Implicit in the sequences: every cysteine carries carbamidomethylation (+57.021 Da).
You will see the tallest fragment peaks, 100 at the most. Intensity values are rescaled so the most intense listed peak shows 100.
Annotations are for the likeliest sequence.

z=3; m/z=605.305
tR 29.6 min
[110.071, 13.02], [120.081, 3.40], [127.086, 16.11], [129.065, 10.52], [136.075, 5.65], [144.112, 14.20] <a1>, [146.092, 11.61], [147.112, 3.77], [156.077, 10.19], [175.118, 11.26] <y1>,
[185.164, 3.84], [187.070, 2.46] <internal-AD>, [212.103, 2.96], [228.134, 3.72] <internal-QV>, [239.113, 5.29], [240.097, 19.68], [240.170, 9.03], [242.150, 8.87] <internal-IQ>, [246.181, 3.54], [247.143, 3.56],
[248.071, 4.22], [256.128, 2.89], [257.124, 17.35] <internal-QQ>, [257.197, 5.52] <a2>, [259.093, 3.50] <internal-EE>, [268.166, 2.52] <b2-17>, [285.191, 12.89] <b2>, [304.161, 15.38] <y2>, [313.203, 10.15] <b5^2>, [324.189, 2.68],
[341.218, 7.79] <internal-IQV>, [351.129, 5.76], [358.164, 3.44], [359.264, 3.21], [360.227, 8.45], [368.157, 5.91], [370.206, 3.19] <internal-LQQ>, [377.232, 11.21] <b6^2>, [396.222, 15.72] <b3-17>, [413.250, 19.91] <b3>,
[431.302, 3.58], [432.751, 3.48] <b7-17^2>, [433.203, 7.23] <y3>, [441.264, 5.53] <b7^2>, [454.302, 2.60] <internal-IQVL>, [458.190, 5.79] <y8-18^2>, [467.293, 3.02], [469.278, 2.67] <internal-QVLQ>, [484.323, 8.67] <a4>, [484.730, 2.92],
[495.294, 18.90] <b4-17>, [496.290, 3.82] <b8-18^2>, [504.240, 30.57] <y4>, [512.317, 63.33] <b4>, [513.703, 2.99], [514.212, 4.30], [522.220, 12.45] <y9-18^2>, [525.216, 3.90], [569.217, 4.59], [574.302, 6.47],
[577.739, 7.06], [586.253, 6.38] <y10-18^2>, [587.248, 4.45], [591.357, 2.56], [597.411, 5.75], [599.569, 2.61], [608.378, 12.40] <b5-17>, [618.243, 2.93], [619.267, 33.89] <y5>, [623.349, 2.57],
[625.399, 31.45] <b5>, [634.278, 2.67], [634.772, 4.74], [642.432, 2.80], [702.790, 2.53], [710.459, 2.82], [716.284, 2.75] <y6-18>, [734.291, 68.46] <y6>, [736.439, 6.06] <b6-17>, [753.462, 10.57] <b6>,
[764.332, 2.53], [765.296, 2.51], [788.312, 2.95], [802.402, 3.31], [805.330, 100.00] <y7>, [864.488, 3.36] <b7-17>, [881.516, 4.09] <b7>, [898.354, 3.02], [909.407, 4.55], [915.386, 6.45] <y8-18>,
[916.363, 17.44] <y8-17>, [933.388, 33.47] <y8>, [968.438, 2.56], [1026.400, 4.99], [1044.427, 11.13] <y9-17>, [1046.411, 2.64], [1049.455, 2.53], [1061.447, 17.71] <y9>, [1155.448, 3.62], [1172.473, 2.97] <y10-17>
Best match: K[Carbamyl]IQVLQQQADDAEER
P(correct): 45%
Alternatives: [Carbamyl]-KIQVLQQQADDAEER (45%)
The doubt is over which residue is modified.
Measured neutral mass: 1812.893 Da

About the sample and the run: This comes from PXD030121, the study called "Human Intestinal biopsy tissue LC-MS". Species of origin: Homo sapiens. Sample conditions: material: colon biopsy tissue; clinical group: severe ulcerative colitis; treatment: none (no infliximab history). The protease here was trypsin. These are HCD spectra acquired on Orbitrap Exploris 480.